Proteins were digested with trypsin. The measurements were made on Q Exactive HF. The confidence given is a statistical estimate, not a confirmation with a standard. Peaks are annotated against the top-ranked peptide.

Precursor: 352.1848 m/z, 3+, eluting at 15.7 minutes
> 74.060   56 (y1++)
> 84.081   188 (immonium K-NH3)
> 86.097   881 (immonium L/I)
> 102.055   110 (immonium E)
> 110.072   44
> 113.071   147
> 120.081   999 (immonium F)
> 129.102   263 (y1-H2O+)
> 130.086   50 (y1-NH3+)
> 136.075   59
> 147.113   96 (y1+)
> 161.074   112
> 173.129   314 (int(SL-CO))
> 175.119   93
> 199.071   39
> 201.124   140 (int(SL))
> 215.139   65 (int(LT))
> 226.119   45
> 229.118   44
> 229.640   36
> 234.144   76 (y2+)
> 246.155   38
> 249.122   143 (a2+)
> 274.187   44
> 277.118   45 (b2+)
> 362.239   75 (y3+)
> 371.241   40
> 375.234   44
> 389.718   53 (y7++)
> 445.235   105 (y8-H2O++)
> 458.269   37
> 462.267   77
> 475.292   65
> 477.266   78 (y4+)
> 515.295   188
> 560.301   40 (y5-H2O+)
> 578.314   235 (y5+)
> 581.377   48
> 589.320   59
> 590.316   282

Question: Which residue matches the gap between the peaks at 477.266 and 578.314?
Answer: The two peaks differ by 101.048; this matches threonine (T), residue mass 101.048.

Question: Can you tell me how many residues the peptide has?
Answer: It has 9 residues.

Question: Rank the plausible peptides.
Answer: FESLTDKSK (very high)

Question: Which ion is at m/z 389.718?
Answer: m/z 389.718: y7++, the last 7 residues (SLTDKSK), charge 2+.

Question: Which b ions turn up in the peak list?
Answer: b2.

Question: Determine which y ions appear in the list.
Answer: y1, y2, y3, y4, y5 and y7.

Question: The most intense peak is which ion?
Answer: The m/z 120.081 peak is immonium F, meaning the immonium ion of phenylalanine.